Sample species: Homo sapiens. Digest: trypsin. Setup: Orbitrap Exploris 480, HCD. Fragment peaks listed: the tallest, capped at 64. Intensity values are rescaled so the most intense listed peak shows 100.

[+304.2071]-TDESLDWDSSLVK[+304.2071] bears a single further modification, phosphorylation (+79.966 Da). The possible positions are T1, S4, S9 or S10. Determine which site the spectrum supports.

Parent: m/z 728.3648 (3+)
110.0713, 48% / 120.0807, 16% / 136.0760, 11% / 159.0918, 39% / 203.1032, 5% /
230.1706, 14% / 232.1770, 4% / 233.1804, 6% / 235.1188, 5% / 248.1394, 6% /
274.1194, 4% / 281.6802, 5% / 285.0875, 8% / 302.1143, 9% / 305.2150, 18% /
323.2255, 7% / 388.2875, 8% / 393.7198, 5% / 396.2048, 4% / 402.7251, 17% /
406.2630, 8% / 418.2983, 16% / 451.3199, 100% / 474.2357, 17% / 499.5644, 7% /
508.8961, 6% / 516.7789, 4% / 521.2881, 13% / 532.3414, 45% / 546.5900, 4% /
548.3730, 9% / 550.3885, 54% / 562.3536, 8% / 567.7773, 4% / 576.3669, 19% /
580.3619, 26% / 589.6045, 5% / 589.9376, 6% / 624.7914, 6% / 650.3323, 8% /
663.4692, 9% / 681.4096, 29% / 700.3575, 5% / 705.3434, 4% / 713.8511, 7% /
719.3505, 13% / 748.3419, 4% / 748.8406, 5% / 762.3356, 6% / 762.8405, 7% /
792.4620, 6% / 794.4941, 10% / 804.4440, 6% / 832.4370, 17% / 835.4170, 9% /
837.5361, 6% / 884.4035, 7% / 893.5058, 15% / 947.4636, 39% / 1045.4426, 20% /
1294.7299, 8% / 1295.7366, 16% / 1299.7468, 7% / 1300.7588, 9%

Looking at b1 at 406.2630, b2 at 521.2881 and b3 at 650.3323, the match is with S4, not with T1. Checked against y5 at 837.5361 and b6 at 1045.4426: S4 fits, no fit for S9. Ion(s) y5 at 837.5361 and b6 at 1045.4426: match for S4, no match for S10. The modification is located at S4, i.e. [+304.2071]-TDES[+79.9663]LDWDSSLVK[+304.2071].

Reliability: 99%
Fragment annotation: 159.0918: W immonium, 305.2150: whole tag, 406.2630: b1, 451.3199: y1, 521.2881: b2, 550.3885: y2, 650.3323: b3, 663.4692: y3, 719.3505: b4-H3PO4, 832.4370: b5-H3PO4, 837.5361: y5, 947.4636: b6-H3PO4, 1045.4426: b6